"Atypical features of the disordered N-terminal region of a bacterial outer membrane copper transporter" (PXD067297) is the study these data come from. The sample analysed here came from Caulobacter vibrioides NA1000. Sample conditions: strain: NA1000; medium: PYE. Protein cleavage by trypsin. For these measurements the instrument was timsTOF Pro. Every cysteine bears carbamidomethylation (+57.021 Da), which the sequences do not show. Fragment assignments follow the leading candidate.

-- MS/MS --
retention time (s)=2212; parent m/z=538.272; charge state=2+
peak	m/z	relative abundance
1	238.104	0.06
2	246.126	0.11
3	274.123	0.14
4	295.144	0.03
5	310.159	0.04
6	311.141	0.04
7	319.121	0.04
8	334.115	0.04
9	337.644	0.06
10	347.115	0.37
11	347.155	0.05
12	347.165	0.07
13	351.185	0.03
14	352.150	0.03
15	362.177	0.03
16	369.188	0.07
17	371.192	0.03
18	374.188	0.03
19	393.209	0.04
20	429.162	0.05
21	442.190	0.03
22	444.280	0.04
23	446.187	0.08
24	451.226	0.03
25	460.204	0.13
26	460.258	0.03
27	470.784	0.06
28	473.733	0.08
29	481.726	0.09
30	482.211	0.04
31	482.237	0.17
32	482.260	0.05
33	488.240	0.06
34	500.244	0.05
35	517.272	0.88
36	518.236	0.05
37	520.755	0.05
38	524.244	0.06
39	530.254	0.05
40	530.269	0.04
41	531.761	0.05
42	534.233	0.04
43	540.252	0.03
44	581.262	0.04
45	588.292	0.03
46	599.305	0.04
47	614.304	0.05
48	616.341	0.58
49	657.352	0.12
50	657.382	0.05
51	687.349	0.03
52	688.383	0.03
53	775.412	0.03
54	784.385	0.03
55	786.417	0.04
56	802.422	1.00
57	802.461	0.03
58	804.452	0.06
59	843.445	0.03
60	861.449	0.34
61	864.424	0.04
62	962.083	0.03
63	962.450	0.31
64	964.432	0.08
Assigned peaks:
y3 +GDR	347.17
y4 +L	460.26
y5 +G	517.27
y6 +V	616.34
y7 +W	802.42
y8 +C	962.45
y8²⁺	481.73
b2 +IC	274.12
b3 +W	460.20
y5-NH3	500.24
y6-NH3	599.31
b3-H2O	442.19
a2	246.13
internal CW-CO	319.12
internal CW	347.12
internal CWV	446.19
Sequence: ICWVGLGDR
Est. probability: 0.99
Theoretical neutral mass: 1074.5280 Da
Explained intensity: 60%
Backbone bonds with an ion: 6 of 8
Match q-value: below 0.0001
Taxon: Caulobacter vibrioides
Measured neutral mass: 1074.529 Da
Stretches of unproven order: G7-R9